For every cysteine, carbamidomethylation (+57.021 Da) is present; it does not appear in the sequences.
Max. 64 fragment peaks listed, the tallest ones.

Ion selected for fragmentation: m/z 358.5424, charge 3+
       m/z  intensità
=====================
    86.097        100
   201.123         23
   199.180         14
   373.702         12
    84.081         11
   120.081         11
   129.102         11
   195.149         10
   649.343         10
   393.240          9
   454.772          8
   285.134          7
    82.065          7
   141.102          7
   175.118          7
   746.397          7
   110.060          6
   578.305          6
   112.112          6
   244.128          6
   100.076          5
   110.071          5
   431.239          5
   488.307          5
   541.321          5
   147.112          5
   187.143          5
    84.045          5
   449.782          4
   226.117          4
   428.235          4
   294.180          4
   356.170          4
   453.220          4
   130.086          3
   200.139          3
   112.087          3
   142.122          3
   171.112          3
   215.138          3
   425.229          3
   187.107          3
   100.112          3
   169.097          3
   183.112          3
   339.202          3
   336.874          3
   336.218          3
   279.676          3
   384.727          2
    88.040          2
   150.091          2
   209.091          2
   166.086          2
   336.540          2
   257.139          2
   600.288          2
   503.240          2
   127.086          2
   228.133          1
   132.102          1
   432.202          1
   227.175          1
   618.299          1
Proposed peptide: ILTPAFHFK (50%) / IITPAFHFK (50%)
The sequence fits with Ile and with Leu.
Neutral mass: 1072.605 Da
Fragment annotation for the first candidate:
ion	m/z
immonium K-NH3	84.081
immonium L/I	86.097
immonium H	110.071
immonium F	120.081
y1-H2O	129.102
y1-NH3	130.086
internal PA-CO	141.102
y1	147.112
internal PA	169.097
internal LT-CO	187.143
a2	199.180
internal LT	215.138
b2	227.175
internal FH-CO	257.139
internal FH	285.134
y2	294.180
internal AFH	356.170
y6^2	373.702
y3	431.239
internal FHF	432.202
internal PAFH	453.220
internal AFHF	503.240
y4	578.305
internal PAFHF	600.288
y5	649.343
y6	746.397

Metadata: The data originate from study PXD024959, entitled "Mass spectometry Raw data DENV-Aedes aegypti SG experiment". The study's record names Aedes aegypti and Dengue virus. DENV2 virions grown in C6/36 cells, sucrose-gradient purified, incubated 1 h at 30 °C with or without salivary gland extract, re-purified, heat inactivated, precipitated, trypsin digested; LC-MS/MS on Orbitrap; Mascot/Scaffold search. Proteins were digested with trypsin.